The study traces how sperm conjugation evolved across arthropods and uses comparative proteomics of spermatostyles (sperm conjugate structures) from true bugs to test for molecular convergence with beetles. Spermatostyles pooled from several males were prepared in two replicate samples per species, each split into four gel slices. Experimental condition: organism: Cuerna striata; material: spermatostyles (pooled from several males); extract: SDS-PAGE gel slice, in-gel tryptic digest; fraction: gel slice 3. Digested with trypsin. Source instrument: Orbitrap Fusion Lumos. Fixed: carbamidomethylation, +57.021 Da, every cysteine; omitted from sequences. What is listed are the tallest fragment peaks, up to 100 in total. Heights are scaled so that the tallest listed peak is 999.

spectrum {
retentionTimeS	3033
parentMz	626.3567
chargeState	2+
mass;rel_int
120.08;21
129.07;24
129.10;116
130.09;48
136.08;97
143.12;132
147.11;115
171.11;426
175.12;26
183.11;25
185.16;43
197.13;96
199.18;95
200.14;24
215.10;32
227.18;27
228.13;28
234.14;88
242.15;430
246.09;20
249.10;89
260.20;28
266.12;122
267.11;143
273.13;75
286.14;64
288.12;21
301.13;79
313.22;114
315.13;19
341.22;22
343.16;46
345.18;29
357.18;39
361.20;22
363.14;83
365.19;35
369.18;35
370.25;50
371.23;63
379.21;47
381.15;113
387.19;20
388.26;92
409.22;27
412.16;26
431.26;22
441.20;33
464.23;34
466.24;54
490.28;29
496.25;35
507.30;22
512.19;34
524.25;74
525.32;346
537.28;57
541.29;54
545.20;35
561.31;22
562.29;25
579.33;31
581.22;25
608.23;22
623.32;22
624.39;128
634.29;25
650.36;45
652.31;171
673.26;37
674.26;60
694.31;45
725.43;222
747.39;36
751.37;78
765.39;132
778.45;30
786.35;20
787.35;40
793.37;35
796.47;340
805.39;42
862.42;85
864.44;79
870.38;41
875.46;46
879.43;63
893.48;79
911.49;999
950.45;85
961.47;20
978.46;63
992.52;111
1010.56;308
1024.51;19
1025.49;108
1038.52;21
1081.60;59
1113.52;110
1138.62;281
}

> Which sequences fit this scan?
1. LGAVDATVHQLK 99%

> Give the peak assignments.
{"internal GA": 129.07, "y1-18": 129.10, "y1-17": 130.09, "a2": 143.12, "y1": 147.11, "b2": 171.11, "internal VD": 215.10, "internal GAV": 228.13, "b3": 242.15, "y2": 260.20, "internal HQ": 266.12, "internal AVD": 286.14, "internal DAT": 288.12, "a4": 313.22, "b4": 341.22, "internal GAVD": 343.16, "internal AVDA": 357.18, "internal VHQ": 365.19, "y3-18": 370.25, "y3-17": 371.23, "internal HQL": 379.21, "internal VDAT": 387.19, "y3": 388.26, "internal ATVH": 409.22, "internal TVHQ": 466.24, "y4-18": 507.30, "y4": 525.32, "y11-17^2": 561.31, "y5": 624.39, "y6": 725.43, "y7": 796.47, "y8-18": 893.48, "y8": 911.49, "b10": 992.52, "y9": 1010.56, "y10": 1081.60, "y11": 1138.62}

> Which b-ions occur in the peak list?
b2, b3, b4 and b10.

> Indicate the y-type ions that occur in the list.
y1, y2, y3, y4, y5, y6, y7, y8, y9, y10 and y11.

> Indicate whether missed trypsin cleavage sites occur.
No missed cleavages.